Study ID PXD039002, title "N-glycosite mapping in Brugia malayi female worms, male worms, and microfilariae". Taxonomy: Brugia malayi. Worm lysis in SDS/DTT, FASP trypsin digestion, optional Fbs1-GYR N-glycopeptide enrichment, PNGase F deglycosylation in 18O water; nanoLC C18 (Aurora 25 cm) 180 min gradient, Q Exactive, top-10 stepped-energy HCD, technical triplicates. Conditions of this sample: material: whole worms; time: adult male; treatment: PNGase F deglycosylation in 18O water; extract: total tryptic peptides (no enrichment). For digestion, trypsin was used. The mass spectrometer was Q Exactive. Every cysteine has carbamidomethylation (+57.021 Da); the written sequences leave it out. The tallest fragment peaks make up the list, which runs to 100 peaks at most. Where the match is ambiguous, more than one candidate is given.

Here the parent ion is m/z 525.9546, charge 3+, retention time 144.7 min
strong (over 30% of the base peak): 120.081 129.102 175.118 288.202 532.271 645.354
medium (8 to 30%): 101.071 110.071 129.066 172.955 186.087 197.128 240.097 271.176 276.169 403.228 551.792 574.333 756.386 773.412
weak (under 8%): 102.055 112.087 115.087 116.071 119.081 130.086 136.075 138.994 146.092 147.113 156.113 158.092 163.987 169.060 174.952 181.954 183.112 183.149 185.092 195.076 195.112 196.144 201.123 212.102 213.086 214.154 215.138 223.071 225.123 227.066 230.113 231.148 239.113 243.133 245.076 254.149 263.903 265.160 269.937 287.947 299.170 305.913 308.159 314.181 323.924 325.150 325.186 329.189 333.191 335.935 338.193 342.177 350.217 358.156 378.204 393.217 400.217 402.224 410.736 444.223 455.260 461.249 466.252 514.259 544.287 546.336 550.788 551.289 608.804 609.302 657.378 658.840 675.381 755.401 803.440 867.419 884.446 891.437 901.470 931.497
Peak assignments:
- y1, 175.118
- y2, 288.202
- y3, 403.228
- y4, 532.271
- y5, 645.354
- y6, 773.412
- y7, 901.470
- b2, 276.169
- b3, 333.191
- b4, 461.249
- b5, 574.333
- b6, 675.381
- b6 2+, 338.193
- b7, 803.440
- b7 2+, 402.224
- b8, 931.497
- b8 2+, 466.252
- y1-NH3, 158.092
- y2-NH3, 271.176
- y4-H2O, 514.259
- y6-H2O, 755.401
- y6-NH3, 756.386
- y6-H2O 2+, 378.204
- y7-NH3, 884.446
- b4-NH3, 444.223
- b6-H2O 2+, 329.189
- b7-H2O 2+, 393.217
- a5, 546.336
- internal GQ, 186.087
- internal LT-H2O, 197.128
- internal TQ-H2O, 212.102
- internal LT, 215.138
- internal IE-H2O, 225.123
- internal ED-H2O, 227.066
- internal TQ, 230.113
- internal IE, 243.133
- internal ED, 245.076
- internal GQL, 299.170
- internal KGQ, 314.181
- internal IED, 358.156
- internal GQLT, 400.217
- immonium Q, 101.071
- immonium E, 102.055
- immonium R-NH3, 112.087
- immonium F, 120.081
Proposed peptide: FKGQLTQQIEDIR
Conf.: secure, 99%
Modifications: none
Precursor error: +0.2 ppm
Matched intensity: 62%
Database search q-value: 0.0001
Neutral mass: 1574.842 Da
Order taken from the database: F1-K2